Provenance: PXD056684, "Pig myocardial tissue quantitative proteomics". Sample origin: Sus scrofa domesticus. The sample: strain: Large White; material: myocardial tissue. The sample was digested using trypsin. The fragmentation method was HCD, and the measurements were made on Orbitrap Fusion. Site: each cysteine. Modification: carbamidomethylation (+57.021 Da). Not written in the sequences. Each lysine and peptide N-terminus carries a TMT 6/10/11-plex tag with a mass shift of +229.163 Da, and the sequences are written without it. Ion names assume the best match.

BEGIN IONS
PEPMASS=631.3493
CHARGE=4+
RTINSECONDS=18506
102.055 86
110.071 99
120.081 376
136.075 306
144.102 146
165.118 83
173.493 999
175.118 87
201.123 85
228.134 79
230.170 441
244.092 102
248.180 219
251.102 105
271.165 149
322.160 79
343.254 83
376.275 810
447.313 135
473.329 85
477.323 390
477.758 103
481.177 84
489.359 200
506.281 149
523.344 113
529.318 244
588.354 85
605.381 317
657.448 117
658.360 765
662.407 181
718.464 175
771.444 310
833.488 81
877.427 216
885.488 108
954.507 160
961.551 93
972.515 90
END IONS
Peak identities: 376.275 (y1 +K), 477.323 (y2 +T), 605.381 (y3 +Q), 718.464 (y4 +I), 833.488 (y5 +D), 961.551 (y6 +Q), 343.254 (b1 +L), 529.318 (b3 +AD), 658.360 (b4 +E), 771.444 (b5 +I), 885.488 (b6 +N), 972.515 (b7 +S), 588.354 (y3-NH3), 954.507 (b7-H2O), 228.134 (internal-IN), 244.092 (internal-QD), 102.055 (E immonium), 136.075 (Y immonium), 230.170 (tag ion)
Top candidate: LADEINSVIDYVQDIQTK - 0.99
Mods: only the fixed ones; Explained intensity: 55%; Cleavages seen: 12 of 17; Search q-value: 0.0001; Measured neutral mass: 2521.368 Da